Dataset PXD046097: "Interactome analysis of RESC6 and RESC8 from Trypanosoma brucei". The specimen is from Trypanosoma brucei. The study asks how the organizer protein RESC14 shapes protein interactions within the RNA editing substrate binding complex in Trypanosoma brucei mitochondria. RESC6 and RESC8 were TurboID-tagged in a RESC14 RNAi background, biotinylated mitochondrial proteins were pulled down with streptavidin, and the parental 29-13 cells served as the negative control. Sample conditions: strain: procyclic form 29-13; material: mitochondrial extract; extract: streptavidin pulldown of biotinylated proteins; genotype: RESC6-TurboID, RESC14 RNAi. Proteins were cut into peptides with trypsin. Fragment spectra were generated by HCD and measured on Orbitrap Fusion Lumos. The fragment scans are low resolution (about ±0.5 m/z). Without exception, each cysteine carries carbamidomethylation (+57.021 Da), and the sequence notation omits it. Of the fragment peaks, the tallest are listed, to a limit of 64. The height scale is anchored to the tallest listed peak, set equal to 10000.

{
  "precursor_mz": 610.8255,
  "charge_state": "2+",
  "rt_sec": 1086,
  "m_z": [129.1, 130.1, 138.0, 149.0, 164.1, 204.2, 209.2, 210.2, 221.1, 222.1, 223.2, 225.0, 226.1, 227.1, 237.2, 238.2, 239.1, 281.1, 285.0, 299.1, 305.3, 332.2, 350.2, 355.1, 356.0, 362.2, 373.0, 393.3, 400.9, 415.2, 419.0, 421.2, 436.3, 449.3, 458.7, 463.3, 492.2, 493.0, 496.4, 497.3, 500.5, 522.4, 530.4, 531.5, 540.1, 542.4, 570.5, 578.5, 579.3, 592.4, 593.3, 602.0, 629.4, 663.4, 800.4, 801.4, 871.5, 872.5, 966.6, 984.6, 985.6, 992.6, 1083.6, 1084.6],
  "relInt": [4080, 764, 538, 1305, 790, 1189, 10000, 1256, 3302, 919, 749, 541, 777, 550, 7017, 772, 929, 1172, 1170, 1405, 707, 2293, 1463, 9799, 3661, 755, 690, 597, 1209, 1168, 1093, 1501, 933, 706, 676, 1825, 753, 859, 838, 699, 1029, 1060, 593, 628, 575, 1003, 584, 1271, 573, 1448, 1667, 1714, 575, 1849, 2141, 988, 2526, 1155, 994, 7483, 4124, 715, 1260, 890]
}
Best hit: HVIAHAETGTGK [near certain]
Mods: none
Elemental formula: C52H85N17O17
Theoretical neutral mass: 1219.6309 Da
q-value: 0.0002
From protein: ATP-dependent DEAD/H RNA helicase, putative (Tb11.02.4920, Q384W4)
Protein's organism: Trypanosoma brucei
Measured neutral mass: 1219.636 Da
Assigned peaks: 209.2 (a_2) | 984.6 (y_10) | 237.2 (b_2) | 985.6 (y_10 isotope) | 129.1 (y_1-H2O) | 871.5 (y_9) | 332.2 (b_3-H2O) | 800.4 (y_8) | 663.4 (y_7) | 463.3 (y_5) | 602.0 (precursor-H2O++) | 421.2 (b_4) | 350.2 (b_3) | 592.4 (y_6) | 1083.6 (y_11) | 400.9 (y_8++) | 204.2 (y_2) | 872.5 (y_9 isotope) | 542.4 (y_11++) | 966.6 (y_10-H2O) | 801.4 (y_8 isotope) | 436.3 (y_9++) | 1084.6 (y_11 isotope) | 493.0 (y_10++) | 362.2 (y_4) | 305.3 (y_3) | 458.7 (b_9++) | 393.3 (a_4) | 530.4 (a_5) | 629.4 (b_6)